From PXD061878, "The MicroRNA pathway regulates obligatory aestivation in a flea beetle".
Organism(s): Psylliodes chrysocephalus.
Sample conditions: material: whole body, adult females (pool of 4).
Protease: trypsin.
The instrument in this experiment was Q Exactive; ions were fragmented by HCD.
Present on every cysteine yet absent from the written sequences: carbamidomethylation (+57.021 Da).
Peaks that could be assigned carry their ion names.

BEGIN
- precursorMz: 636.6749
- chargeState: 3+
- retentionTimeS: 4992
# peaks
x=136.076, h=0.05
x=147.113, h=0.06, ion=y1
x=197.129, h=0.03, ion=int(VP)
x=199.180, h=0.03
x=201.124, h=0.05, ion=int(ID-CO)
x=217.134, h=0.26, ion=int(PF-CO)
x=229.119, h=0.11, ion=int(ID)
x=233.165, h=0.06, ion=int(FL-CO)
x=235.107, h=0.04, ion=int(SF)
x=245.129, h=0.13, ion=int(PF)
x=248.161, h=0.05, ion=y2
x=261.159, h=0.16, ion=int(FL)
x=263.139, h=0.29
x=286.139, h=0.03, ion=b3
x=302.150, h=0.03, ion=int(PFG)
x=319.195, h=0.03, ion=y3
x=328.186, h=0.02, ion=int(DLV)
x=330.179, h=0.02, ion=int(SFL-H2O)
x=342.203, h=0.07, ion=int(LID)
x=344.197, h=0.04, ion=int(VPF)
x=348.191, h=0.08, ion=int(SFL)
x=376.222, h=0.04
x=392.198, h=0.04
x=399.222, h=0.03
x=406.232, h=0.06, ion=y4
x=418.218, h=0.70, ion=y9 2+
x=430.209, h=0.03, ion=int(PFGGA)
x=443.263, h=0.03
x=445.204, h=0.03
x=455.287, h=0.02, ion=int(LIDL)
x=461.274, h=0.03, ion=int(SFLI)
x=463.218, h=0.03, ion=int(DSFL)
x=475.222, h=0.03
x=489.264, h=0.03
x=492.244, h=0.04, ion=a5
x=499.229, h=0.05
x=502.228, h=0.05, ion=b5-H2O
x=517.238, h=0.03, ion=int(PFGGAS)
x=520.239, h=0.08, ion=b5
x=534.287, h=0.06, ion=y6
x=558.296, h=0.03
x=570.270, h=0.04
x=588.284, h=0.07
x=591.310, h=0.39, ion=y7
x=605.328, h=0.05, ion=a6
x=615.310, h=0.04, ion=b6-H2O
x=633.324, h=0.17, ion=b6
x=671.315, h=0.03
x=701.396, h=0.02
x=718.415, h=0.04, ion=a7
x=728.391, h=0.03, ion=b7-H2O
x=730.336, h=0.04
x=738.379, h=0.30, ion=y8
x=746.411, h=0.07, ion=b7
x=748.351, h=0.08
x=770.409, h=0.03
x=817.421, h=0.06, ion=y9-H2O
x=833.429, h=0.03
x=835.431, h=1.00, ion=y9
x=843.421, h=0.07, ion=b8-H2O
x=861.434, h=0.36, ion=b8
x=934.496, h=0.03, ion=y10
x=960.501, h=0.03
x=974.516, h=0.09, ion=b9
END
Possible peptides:
* LGDSFLIDLVPFGGASATK (0.99)
PTMs: none
Molecular formula: C88H138N20O27
Calculated monoisotopic mass: 1907.0040 Da
Mass error: -0.6 ppm
Share of listed intensity explained: 83%
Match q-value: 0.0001
Protein's organism: Psylliodes chrysocephalus